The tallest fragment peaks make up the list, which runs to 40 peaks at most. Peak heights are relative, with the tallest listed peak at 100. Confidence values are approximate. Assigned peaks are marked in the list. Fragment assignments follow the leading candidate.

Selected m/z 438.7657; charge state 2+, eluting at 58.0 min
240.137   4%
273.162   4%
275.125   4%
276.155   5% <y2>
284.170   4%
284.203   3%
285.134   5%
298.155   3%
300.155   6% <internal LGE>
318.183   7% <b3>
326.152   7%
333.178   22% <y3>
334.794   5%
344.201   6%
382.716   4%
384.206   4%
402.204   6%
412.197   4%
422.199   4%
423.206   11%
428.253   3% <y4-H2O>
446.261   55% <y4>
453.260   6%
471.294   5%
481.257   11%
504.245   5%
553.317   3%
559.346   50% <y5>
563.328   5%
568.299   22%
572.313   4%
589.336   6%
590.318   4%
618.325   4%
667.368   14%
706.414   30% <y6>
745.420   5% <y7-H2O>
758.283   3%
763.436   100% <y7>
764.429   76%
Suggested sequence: LGFLLGEK [confident, 99%]
Modified residues: none
Elemental formula: C42H69N9O11
Theoretical neutral mass: 875.5117 Da
Error: +5.9 ppm
Explained intensity: 54%
Cleavages seen: 6 of 7
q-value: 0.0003
Organism: Homo sapiens
Observed mass: 875.517 Da
Order not fixed by the main ion series: E7-K8

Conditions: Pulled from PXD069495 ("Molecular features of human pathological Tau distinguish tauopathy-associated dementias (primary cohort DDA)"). The sample is from Homo sapiens. The sample was digested using trypsin. Acquired on timsTOF Pro.